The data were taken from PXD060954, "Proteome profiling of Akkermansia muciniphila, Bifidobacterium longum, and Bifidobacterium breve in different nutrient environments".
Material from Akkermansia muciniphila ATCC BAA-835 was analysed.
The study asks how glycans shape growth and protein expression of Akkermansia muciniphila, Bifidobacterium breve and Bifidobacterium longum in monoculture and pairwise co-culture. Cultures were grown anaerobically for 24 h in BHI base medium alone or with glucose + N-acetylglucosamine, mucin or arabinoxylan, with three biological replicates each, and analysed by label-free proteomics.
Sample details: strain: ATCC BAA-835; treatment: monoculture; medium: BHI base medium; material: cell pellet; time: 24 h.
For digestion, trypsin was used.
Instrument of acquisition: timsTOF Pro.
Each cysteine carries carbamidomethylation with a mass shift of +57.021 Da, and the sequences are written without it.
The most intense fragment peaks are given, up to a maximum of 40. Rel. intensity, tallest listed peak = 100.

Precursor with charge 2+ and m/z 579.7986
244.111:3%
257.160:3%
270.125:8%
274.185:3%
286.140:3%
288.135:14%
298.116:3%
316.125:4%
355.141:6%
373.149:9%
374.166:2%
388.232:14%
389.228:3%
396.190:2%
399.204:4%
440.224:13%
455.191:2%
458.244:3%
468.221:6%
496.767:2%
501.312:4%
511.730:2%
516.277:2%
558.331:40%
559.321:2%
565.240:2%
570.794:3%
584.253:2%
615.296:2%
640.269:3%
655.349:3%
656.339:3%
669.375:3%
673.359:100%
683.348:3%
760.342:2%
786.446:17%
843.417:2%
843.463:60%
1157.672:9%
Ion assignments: 257.160 [y(2)-NH3] | 274.185 [y(2)] | 286.140 [int(GID)] | 288.135 [a(2)] | 298.116 [b(2)-H2O] | 316.125 [b(2)] | 355.141 [b(3)-H2O] | 373.149 [b(3)] | 388.232 [y(3)] | 468.221 [b(4)-H2O] | 501.312 [y(4)] | 558.331 [y(5)] | 570.794 [parent-H2O++] | 640.269 [b(6)-H2O] | 655.349 [y(6)-H2O] | 656.339 [y(6)-NH3] | 673.359 [y(6)] | 786.446 [y(7)] | 843.463 [y(8)]
Candidates:
1. EWGIDGINVR (confident)
Formula: C51H79N15O16; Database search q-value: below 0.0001; Protein's organism: Akkermansia muciniphila; Precursor neutral mass: 1157.583 Da; Order not shown by the fragments: E1-W2, V9-R10